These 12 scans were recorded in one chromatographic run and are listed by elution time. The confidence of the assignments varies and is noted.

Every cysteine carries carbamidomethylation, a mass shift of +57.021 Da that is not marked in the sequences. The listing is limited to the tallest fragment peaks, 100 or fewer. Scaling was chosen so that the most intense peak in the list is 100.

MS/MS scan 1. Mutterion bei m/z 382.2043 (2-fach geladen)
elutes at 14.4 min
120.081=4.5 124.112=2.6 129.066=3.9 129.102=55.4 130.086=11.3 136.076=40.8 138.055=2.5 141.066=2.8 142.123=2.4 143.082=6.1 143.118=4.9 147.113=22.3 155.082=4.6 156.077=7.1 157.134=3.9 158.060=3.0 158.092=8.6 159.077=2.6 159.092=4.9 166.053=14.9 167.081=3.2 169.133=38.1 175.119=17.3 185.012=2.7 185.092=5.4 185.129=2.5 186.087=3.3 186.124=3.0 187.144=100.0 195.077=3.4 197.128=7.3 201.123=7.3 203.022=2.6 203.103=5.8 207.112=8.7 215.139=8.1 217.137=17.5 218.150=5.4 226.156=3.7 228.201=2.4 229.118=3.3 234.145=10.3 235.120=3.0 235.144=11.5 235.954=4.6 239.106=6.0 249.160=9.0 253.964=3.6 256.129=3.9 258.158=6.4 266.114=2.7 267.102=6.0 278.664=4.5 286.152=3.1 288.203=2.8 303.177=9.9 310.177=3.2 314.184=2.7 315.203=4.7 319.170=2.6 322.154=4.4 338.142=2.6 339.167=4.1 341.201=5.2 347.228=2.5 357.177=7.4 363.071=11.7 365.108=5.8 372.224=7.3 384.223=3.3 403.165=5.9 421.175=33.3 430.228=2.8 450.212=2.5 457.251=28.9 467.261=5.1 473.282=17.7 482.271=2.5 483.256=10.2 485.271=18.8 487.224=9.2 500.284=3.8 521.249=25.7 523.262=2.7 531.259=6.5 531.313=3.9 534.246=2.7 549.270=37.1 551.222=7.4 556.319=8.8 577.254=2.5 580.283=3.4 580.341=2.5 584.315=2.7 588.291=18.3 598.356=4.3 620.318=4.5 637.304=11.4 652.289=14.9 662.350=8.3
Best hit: TLKPGTM(ox) (0.98)
Precursor error: -0.7 ppm | Intensity explained: 31% | Specificity: one end was not made by the enzyme | Order not shown by the fragments: P4-G5
Fragment matches:
y1: 166.053
y2: 267.102
y4: 421.175
y5: 549.270
y6: 662.350
b2: 215.139
b5²⁺: 249.160
b6: 598.356
y2-CH4SO: 203.103
y4-CH4SO: 357.177
y4-H2O: 403.165
y5-CH4SO: 485.271
y5-H2O: 531.259
b2-H2O: 197.128
b6-H2O: 580.341
a2: 187.144
int. PGT: 256.129
int. KPGT: 384.223

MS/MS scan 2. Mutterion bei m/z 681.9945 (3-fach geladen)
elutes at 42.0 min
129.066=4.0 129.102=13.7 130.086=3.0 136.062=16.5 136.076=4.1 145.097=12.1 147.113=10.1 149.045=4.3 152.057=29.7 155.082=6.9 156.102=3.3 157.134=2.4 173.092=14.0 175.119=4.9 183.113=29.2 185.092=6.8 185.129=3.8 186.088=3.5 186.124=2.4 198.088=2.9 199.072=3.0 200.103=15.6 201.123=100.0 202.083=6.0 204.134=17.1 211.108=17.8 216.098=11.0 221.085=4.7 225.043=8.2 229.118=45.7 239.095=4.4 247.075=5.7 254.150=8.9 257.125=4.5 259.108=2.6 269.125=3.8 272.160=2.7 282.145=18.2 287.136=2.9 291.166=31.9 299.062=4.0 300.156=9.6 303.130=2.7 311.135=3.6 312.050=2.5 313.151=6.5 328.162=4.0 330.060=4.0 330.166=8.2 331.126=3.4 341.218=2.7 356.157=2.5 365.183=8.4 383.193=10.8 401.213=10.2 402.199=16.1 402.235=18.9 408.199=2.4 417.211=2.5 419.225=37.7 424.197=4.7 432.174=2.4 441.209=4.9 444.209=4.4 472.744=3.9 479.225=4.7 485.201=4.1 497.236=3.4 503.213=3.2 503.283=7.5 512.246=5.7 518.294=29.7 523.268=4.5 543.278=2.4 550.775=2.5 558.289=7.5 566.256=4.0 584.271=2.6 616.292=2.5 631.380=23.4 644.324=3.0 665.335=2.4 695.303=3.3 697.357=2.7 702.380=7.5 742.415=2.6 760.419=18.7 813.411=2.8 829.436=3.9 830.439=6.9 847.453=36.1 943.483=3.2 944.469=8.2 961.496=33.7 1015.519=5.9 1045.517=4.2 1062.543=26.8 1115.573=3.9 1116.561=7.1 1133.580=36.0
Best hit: (ac)-AAQQAASSSGQGQQAQTPTGK (0.35)
Fragment matches:
y1: 147.113
y2: 204.134
y4: 402.235
y5: 503.283
y7: 702.380
y8: 830.439
y10: 1015.519
y13²⁺: 644.324
b2: 185.092
b3: 313.151
b4: 441.209
b5: 512.246
y1-H2O: 129.102
y1-NH3: 130.086
y2-H2O: 186.124
y8-NH3: 813.411
b6-NH3: 566.256

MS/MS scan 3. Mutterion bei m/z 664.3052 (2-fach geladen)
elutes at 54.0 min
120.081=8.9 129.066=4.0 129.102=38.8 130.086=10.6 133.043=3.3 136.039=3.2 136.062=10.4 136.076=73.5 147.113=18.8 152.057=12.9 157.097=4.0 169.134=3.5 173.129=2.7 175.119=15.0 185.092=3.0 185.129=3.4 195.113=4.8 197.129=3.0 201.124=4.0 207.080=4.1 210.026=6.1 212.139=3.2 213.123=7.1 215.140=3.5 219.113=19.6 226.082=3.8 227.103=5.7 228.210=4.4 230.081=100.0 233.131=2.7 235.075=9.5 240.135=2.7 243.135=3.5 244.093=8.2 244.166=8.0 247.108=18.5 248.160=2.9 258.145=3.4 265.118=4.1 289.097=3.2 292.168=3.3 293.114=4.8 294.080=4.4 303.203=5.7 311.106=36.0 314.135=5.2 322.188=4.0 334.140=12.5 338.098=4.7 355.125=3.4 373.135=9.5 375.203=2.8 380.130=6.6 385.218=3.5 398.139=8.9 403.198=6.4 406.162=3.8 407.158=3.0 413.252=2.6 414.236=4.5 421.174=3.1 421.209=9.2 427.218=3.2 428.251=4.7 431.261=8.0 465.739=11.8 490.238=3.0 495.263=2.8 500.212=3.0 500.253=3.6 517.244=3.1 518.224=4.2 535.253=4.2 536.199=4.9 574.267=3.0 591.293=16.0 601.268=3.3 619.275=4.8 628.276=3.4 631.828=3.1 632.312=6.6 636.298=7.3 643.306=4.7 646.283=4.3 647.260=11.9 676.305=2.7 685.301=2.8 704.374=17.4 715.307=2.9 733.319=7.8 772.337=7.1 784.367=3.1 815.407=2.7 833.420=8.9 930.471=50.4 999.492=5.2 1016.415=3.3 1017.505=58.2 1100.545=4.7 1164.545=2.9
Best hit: YM(ox)SPELCQGVK (0.99)
Precursor error: +0.8 ppm | Intensity explained: 49% | Specificity: one end was not made by the enzyme | Order not shown by the fragments: G9-V10
Fragment matches:
y1: 147.113
y3: 303.203
y4: 431.261
y5: 591.293
y6: 704.374
y7: 833.420
y8: 930.471
y8²⁺: 465.739
y9: 1017.505
y10: 1164.545
b2: 311.106
b3: 398.139
y1-H2O: 129.102
y1-NH3: 130.086
y4-H2O: 413.252
y4-NH3: 414.236
y5-NH3: 574.267
y7-H2O: 815.407
y9-H2O: 999.492
y9-H2O²⁺: 500.253
y10-CH4SO: 1100.545
b2-CH4SO: 247.108
b3-CH4SO: 334.140
b3-H2O: 380.130
int. SPE: 314.135
int. SPEL: 427.218
int. PELCQ: 628.276
int. PELCQG: 685.301
C(cam) immonium: 133.043
Y immonium: 136.076

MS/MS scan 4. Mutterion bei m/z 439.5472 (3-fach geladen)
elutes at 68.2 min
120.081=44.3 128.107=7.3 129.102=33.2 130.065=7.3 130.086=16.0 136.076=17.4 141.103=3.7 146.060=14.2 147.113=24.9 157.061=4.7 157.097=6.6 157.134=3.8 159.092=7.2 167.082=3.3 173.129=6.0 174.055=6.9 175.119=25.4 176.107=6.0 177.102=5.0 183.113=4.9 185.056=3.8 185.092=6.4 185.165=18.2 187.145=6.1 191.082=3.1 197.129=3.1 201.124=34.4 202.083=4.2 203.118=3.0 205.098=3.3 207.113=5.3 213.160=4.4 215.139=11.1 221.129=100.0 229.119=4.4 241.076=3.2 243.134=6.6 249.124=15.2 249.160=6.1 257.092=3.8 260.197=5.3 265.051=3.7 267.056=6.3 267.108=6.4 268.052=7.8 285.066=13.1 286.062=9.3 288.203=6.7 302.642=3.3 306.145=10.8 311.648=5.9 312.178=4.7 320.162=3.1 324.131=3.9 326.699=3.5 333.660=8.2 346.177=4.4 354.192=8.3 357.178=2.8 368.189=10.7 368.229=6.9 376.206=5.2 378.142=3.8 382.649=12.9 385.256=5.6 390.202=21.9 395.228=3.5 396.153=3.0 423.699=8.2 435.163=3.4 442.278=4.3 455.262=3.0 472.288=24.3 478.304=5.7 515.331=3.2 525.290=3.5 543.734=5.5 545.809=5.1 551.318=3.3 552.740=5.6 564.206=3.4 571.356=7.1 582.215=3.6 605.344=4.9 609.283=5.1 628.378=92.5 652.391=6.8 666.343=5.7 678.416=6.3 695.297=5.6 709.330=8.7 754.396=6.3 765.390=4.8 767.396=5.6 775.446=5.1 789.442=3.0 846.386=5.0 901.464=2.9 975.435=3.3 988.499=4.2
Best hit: VLEEHGEWW(kyn)K (0.30); or VLEEHGEW(kyn)WK (0.05)
Same sequence; the site is what is uncertain.
Fragment matches (first sequence):
y1: 147.113
y5: 709.330
y6: 846.386
y6²⁺: 423.699
y7: 975.435
y8²⁺: 552.740
y9²⁺: 609.283
b2: 213.160
y1-H2O: 129.102
y1-NH3: 130.086
y2-NH3: 320.162
y8-H2O²⁺: 543.734
a2: 185.165
W immonium: 159.092

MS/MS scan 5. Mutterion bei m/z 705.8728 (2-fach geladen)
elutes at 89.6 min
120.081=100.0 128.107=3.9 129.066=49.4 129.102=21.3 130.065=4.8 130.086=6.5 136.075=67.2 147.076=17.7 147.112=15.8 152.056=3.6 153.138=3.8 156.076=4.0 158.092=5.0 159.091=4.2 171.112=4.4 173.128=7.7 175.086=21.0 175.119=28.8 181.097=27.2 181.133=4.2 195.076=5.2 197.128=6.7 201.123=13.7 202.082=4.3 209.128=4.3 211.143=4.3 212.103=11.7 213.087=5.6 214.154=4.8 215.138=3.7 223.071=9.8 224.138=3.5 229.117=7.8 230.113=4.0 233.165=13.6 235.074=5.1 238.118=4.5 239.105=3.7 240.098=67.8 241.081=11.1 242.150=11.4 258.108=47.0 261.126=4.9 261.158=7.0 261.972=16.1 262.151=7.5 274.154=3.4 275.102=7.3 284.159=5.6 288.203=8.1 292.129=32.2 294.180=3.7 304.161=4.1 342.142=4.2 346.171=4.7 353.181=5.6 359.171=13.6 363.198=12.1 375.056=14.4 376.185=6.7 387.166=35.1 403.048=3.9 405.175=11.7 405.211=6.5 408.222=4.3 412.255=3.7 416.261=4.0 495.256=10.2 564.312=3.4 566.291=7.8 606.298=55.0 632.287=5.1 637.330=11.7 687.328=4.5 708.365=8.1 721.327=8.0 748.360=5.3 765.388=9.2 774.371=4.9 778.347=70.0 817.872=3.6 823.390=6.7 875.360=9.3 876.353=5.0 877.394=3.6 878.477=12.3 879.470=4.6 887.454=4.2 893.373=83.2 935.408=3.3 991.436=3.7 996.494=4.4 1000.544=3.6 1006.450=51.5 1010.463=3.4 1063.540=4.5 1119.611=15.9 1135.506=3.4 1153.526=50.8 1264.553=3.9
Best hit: YQLQLQAASNFK (0.99)
Precursor error: +0.5 ppm | Intensity explained: 26% | Specificity: one end was not made by the enzyme | Order not shown by the fragments: Y1-Q2
Fragment matches:
y1: 147.112
y2: 294.180
y3: 408.222
y4: 495.256
y5: 566.291
y6: 637.330
y7: 765.388
y8: 878.477
y10: 1119.611
b2: 292.129
b3: 405.211
y1-H2O: 129.102
y1-NH3: 130.086
y7-NH3: 748.360
b2-NH3: 275.102
int. AAS-H2O: 212.103
int. AAS: 230.113
F immonium: 120.081
Y immonium: 136.075

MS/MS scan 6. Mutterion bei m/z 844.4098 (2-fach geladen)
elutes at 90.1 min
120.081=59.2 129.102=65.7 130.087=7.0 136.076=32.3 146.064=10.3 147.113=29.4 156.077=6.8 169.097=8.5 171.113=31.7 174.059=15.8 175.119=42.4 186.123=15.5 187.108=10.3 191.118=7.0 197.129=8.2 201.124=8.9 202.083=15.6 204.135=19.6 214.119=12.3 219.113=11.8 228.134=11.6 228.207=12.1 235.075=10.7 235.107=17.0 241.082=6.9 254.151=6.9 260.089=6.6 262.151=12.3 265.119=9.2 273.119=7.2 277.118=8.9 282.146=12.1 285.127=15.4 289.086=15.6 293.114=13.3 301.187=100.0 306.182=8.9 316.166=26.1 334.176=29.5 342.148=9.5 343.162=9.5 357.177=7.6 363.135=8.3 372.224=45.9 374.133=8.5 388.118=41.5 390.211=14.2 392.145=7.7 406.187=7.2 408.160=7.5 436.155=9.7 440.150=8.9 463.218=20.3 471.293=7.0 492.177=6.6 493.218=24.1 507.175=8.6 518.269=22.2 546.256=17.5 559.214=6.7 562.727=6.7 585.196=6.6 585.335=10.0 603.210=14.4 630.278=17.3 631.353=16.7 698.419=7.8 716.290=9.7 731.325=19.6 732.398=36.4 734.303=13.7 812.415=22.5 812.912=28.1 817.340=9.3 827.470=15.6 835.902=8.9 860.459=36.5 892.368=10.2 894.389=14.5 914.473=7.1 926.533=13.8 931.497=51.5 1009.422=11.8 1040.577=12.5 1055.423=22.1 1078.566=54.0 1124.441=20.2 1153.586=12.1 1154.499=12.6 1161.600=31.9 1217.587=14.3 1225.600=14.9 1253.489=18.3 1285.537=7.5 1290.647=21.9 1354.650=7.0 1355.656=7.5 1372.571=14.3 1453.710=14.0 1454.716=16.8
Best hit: (ac)-KYEM(ox)FAQTLQQSR (0.85)
Precursor error: +0.9 ppm | Intensity explained: 40% | Order not shown by the fragments: none
Fragment matches:
y1: 175.119
y2: 262.151
y3: 390.211
y4: 518.269
y5: 631.353
y6: 732.398
y7: 860.459
y8: 931.497
y9: 1078.566
y10: 1225.600
y11: 1354.650
b1: 171.113
b2: 334.176
b3: 463.218
y8-NH3: 914.473
y10-CH4SO: 1161.600
y11-CH4SO: 1290.647
y12-CH4SO: 1453.710
b2-H2O: 316.166
b4-CH4SO: 546.256
a2: 306.182
parent-CH4SO²⁺: 812.415
parent-NH3²⁺: 835.902
int. YEM(ox): 440.150
F immonium: 120.081
Y immonium: 136.076
parent-CH4SO²⁺ 13C: 812.912
y11 13C: 1355.656
y12-CH4SO 13C: 1454.716

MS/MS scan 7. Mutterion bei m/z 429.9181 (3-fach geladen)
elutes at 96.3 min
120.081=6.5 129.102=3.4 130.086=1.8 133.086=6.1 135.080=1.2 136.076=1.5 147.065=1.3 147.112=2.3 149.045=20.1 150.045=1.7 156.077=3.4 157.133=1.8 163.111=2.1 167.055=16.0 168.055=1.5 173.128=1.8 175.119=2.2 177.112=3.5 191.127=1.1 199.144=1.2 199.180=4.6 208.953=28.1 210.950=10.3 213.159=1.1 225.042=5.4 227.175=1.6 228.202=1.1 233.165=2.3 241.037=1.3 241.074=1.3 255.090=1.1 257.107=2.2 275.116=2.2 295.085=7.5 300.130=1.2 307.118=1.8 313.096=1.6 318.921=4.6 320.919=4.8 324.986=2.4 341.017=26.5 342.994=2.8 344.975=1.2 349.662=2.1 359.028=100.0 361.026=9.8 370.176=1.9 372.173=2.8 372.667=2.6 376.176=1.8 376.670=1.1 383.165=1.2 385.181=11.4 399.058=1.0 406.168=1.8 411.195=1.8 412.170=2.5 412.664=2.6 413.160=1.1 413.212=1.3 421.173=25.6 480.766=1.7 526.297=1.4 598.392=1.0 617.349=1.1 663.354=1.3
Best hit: LLTPSIHLISGH (0.80)
Fragment matches:
y1: 156.077
y3: 300.130
y4: 413.212
y5: 526.297
y6: 663.354
y9²⁺: 480.766
b2: 227.175
a2: 199.180

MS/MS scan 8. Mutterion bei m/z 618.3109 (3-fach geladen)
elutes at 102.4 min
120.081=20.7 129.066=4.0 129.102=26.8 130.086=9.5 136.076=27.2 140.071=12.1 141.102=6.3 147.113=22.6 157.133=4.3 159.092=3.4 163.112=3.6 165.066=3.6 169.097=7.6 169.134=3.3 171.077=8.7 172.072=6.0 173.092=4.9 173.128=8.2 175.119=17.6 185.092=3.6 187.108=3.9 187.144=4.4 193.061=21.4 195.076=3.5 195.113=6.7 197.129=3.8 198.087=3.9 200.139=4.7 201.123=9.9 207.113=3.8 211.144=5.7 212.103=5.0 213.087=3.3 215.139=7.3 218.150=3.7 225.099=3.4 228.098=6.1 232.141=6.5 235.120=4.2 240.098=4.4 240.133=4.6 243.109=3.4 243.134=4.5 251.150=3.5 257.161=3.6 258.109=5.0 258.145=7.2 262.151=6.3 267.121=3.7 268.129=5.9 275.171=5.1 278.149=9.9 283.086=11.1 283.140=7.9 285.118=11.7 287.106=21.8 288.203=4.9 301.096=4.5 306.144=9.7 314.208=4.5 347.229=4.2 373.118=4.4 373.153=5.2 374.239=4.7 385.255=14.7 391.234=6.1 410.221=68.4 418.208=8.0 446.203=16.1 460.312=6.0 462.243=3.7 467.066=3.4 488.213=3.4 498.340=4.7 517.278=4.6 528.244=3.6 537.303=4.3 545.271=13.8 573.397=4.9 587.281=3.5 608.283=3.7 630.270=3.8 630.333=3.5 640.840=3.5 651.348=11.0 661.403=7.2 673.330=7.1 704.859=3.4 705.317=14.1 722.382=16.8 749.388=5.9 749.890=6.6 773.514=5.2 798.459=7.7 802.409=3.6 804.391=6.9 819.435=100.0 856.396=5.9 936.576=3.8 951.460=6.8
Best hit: (ac)-AGGGAAEQEELHYIPIR (0.35)
Fragment matches:
y1: 175.119
y2: 288.203
y3: 385.255
y4: 498.340
y5: 661.403
y6: 798.459
y12²⁺: 749.388
b2: 171.077
b3: 228.098
b4: 285.118
y10-NH3²⁺: 640.840
y11-H2O²⁺: 704.859
Y immonium: 136.076
y12²⁺ 13C: 749.890

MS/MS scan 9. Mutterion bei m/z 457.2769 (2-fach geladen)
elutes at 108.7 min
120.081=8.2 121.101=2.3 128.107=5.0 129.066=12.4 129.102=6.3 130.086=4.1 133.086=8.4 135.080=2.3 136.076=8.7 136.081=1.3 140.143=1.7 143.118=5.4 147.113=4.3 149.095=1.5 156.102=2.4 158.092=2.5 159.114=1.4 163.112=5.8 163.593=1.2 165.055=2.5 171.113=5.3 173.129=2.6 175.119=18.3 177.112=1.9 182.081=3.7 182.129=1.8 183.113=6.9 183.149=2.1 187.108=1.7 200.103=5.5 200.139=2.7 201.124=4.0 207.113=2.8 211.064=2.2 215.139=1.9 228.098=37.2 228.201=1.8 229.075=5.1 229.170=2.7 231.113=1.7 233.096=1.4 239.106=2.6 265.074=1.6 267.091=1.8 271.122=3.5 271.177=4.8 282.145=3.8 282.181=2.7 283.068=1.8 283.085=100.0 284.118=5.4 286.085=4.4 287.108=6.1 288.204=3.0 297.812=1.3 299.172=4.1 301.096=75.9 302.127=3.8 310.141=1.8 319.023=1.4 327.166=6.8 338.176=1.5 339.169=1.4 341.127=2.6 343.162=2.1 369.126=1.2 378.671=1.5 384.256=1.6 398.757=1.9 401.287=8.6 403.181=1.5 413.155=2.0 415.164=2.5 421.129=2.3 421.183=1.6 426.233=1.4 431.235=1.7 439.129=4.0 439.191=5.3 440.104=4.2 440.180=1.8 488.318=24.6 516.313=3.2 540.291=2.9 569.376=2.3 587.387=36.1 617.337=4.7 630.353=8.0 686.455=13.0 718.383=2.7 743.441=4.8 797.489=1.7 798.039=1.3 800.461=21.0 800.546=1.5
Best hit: (ac)-GQVVSLIR (0.90)
Precursor error: -0.0 ppm | Intensity explained: 28% | Order not shown by the fragments: G1-Q2
Fragment matches:
y1: 175.119
y2: 288.204
y3: 401.287
y4: 488.318
y5: 587.387
y6: 686.455
b2: 228.098
b3: 327.166
b4: 426.233
y1-NH3: 158.092
y2-NH3: 271.177
y3-NH3: 384.256
y5-H2O: 569.376
y7-NH3: 797.489
y7-H2O²⁺: 398.757
b3-NH3: 310.141
a2: 200.103
a3: 299.172

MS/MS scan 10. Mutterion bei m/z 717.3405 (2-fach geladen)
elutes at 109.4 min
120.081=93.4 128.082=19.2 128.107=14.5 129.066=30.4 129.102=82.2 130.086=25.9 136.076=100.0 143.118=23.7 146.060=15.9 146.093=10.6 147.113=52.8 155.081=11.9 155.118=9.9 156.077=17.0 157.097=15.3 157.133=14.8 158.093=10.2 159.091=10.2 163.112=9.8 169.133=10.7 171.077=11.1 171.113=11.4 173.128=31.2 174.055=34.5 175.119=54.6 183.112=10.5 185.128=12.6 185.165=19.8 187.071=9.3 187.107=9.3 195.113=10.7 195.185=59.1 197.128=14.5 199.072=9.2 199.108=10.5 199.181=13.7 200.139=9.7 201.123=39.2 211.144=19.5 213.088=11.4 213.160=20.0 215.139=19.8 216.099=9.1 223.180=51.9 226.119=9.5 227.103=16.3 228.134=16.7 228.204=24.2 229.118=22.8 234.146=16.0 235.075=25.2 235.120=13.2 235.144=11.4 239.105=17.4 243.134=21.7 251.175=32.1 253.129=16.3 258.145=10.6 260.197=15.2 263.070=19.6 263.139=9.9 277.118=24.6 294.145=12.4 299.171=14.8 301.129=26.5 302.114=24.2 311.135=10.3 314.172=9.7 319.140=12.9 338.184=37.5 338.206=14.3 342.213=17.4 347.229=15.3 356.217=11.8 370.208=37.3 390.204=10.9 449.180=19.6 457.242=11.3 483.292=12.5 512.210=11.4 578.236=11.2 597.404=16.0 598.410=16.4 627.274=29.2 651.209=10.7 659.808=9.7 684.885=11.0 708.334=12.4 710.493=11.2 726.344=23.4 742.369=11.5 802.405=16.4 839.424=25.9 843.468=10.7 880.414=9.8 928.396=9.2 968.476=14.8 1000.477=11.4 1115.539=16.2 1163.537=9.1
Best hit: QW(kyn)FELVTASDHP (0.90)
Precursor error: +2.9 ppm | Intensity explained: 18% | Order not shown by the fragments: Q1-W2, T7-D10
Fragment matches:
y2: 253.129
y6: 627.274
y7: 726.344
y8: 839.424
y9: 968.476
y10: 1115.539
b2: 319.140
b5: 708.334
b11²⁺: 659.808
y2-H2O: 235.120
b2-H2O: 301.129
b2-NH3: 302.114
b3-NH3: 449.180
b10-H2O: 1163.537
F immonium: 120.081
W immonium: 159.091

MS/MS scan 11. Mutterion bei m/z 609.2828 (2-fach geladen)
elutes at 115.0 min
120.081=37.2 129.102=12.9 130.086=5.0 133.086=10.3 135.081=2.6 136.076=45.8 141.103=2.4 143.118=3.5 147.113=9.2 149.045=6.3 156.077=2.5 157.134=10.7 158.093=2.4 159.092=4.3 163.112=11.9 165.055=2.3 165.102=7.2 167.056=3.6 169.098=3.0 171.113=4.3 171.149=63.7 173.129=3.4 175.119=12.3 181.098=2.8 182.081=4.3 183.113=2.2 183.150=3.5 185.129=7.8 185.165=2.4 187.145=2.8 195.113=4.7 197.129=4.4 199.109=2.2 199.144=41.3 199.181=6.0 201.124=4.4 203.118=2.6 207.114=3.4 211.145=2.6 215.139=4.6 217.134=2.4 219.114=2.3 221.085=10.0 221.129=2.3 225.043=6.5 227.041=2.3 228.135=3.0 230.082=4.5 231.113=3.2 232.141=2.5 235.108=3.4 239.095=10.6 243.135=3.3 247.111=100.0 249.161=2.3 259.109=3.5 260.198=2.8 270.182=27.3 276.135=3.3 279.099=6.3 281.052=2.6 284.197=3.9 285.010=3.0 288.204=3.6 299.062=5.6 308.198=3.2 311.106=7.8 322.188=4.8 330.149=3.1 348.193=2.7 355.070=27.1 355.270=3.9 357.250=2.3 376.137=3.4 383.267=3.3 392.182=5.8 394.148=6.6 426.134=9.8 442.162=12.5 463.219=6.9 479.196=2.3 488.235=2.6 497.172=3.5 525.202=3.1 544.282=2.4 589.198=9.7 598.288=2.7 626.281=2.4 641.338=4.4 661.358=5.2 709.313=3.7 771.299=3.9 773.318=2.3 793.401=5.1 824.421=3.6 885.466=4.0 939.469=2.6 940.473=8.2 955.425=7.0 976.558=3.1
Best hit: VVALYDYM(ox)PM (0.99)
Precursor error: +0.2 ppm | Intensity explained: 48% | Specificity: one end was not made by the enzyme | Order not shown by the fragments: Y5-D6, P9-M10
Fragment matches:
y2: 247.111
y3: 394.148
b2: 199.144
b3: 270.182
b4: 383.267
b6: 661.358
b7: 824.421
y3-CH4SO: 330.149
y3-H2O: 376.137
y6-CH4SO: 771.299
y8-CH4SO: 955.425
a2: 171.149
a4: 355.270
int. VAL: 284.197
int. ALY: 348.193
int. LYD: 392.182
int. DYM(ox): 426.134
int. YDY: 442.162
int. ALYD: 463.219
int. YDYM(ox): 589.198
Y immonium: 136.076

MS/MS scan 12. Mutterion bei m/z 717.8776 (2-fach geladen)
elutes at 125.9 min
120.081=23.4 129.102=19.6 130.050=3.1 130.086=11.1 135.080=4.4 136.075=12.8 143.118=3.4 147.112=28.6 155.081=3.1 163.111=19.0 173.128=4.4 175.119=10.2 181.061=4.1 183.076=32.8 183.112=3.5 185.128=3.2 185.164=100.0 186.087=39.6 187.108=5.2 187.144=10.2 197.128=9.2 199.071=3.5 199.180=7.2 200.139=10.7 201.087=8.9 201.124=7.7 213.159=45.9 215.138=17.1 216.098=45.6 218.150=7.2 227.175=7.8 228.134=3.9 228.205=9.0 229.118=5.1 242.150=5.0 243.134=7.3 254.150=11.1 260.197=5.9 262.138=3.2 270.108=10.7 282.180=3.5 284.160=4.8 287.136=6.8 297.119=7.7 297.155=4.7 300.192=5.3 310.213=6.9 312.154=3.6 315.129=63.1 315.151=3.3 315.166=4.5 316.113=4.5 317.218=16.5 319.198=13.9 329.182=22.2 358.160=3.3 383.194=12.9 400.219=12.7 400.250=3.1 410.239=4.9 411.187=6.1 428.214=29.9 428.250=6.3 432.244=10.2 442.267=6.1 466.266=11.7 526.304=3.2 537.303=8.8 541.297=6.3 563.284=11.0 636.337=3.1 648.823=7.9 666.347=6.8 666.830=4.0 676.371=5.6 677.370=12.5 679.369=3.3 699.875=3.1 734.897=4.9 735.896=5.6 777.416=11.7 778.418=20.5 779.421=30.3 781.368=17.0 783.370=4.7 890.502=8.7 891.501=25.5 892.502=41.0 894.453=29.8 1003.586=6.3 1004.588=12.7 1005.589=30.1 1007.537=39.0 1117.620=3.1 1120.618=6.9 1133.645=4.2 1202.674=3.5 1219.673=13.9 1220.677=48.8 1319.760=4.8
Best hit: (ac)-SANILLDEAFTAK (0.90)
Precursor error: +0.3 ppm | Intensity explained: 33% | Order not shown by the fragments: none
Fragment matches:
y1: 147.112
y2: 218.150
y3: 319.198
y4: 466.266
y5: 537.303
y6: 666.347
y7: 781.368
y8: 894.453
y9: 1007.537
y10: 1120.618
b1: 130.050
b2: 201.087
b3: 315.129
b4: 428.214
b5: 541.297
y1-H2O: 129.102
y1-NH3: 130.086
y2-H2O: 200.139
y2-NH3: 201.124
b2-H2O: 183.076
b3-H2O: 297.119
b4-NH3: 411.187
a3: 287.136
a4: 400.219
int. DEA: 316.113
int. LDE: 358.160
F immonium: 120.081

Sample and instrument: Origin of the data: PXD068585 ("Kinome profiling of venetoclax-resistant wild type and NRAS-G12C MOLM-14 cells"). The sample is from Homo sapiens. Recorded for this sample: strain: MOLM-14; material: cells; genotype: NRAS G12C; extract: multiplexed kinase inhibitor bead enrichment. Digest: trypsin. Acquired on Q Exactive HF with HCD.